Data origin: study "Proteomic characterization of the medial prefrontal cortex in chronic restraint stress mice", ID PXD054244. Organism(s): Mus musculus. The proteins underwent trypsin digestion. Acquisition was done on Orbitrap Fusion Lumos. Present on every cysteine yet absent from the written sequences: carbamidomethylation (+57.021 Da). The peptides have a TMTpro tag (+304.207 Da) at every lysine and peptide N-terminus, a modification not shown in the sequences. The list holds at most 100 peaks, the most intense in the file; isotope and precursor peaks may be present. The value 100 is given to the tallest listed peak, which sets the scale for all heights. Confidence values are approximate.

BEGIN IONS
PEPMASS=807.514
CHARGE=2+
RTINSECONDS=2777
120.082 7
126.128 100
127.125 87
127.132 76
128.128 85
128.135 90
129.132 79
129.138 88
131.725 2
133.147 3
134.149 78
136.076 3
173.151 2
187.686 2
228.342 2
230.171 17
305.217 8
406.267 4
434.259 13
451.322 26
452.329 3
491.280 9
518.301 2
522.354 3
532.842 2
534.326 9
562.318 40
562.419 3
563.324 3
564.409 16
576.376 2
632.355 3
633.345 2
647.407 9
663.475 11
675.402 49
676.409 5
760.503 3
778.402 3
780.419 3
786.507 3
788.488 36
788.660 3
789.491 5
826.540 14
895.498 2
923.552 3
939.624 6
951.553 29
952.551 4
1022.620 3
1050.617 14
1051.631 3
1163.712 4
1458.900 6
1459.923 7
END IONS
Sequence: EGAIIYVIK [0.99]
Calculated mass: 1613.0049 Da | Cleavages seen: 8 of 8 | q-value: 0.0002 | Measured neutral mass: 1613.013 Da
Fragment annotation: 126.128 reporter ion, 127.125 reporter ion, 127.132 reporter ion, 128.128 reporter ion, 128.135 reporter ion, 129.132 reporter ion, 129.138 reporter ion, 133.147 reporter ion, 134.149 reporter ion, 136.076 imm. Y, 305.217 whole tag, 406.267 a1+, 434.259 b1+, 451.322 y1+, 452.329 y1+ 13C, 491.280 b2+, 534.326 a3+, 562.318 b3+, 563.324 b3+ 13C, 564.409 y2+, 647.407 a4+, 663.475 y3+, 675.402 b4+, 676.409 b4+ 13C, 788.488 b5+, 789.491 b5+ 13C, 826.540 y4+, 923.552 a6+, 939.624 y5+, 951.553 b6+, 952.551 b6+ 13C, 1022.620 a7+, 1050.617 b7+, 1163.712 b8+